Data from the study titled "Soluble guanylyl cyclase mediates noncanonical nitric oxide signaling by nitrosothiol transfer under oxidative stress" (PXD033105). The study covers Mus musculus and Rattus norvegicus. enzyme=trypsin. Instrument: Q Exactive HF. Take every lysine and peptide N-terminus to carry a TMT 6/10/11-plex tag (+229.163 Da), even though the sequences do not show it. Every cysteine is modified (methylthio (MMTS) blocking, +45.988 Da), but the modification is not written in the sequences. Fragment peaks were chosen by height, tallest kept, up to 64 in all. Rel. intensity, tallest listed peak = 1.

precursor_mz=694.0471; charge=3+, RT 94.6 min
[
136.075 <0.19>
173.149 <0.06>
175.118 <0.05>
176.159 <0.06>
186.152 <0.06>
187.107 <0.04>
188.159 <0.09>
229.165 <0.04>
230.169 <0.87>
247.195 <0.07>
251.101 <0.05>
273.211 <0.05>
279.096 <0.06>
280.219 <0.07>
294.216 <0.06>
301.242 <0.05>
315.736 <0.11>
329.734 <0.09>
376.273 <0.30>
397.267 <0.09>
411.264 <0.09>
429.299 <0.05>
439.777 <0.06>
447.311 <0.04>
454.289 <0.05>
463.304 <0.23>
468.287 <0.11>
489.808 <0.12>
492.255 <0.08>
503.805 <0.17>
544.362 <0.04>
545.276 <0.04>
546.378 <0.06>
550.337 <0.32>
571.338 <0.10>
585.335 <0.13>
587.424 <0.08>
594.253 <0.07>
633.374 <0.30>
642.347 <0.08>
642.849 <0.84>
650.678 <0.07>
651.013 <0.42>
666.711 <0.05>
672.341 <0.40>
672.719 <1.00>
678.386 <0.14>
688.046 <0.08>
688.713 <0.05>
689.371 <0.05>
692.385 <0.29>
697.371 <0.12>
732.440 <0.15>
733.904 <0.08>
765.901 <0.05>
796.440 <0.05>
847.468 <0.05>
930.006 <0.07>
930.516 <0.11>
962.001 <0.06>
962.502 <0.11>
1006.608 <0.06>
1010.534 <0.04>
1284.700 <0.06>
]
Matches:
#1 KAYGGAYDVM[Oxidation]SSK (confident, 99%)
PTMs: oxidation on M10
Molecular formula: C84[13C]12H153N18[15N]3O27S
Theoretical neutral mass: 2079.1279 Da
Error: -4.1 ppm
Share of listed intensity explained: 53%
Bond coverage: 12 of 12
Observed mass: 2079.119 Da
Peak assignments:
whole tag 230.17
b8^2+ 642.85
y3 550.34
y4-CH4SO 633.37
y1 376.27
b9^2+ 692.39
y2 463.30
imm. Y 136.08
b6^2+ 503.81
y5-CH4SO 732.44
b7^2+ 585.34
y4 697.37
b5^2+ 468.29
b3^2+ 411.26
b2^2+ 329.73
b1 587.42
p-H2O^3+ 688.05
b4^2+ 439.78
b6 1006.61
b8 1284.70
b1^2+ 294.22
b10^2+ 765.90
y5 796.44
y6-CH4SO 847.47
y7-CH4SO 1010.53